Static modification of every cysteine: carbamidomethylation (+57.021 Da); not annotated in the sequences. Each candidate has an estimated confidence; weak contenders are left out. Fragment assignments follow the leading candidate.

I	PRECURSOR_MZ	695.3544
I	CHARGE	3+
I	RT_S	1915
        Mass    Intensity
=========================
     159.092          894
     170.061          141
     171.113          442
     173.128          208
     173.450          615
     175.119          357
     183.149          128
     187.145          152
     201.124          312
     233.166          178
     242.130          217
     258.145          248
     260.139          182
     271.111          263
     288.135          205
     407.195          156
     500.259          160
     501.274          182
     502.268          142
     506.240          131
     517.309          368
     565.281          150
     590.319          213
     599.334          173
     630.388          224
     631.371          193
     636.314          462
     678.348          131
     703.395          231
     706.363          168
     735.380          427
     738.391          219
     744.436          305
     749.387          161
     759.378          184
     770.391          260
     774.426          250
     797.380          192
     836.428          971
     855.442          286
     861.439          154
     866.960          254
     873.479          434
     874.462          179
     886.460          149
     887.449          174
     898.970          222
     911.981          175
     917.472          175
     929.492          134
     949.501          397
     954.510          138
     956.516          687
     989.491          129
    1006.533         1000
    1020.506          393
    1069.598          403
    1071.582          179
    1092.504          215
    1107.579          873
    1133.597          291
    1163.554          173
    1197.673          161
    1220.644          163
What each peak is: {"175.119": "y1", "517.309": "y4", "630.388": "y5", "744.436": "y6", "873.479": "y7", "1020.506": "y8", "1133.597": "y9", "770.391": "y12(2+)", "855.442": "y14(2+)", "898.970": "y15(2+)", "949.501": "y16(2+)", "288.135": "b2", "956.516": "y8-CH4SO", "1069.598": "y9-CH4SO", "738.391": "y12-CH4SO(2+)", "866.960": "y15-CH4SO(2+)", "260.139": "a2", "258.145": "int SGI", "407.195": "int YDK", "159.092": "W immonium"}
Ranking: {"WTSGIYDKIM(ox)ENLTQIR": 0.99}
Molecular formula: C92H146N24O29S
Precursor mass error: +0.3 ppm
Protein: Bacterial extracellular solute-binding protein, family 7 (HMPREF0397_0438, D5RB53)
Protein's organism: Fusobacterium nucleatum
Precursor neutral mass: 2083.041 Da
Order taken from the database: G4-I5, Y6-K8, T14-I16

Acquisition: Species: Fusobacterium nucleatum subsp. nucleatum ATCC 23726. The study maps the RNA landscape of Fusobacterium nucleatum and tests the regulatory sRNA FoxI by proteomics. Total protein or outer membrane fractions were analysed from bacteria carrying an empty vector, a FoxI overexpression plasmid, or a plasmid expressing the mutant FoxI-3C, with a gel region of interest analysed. Conditions of this sample: strain: ATCC 23726. Digest: trypsin. Run on Orbitrap Fusion, fragmented with HCD.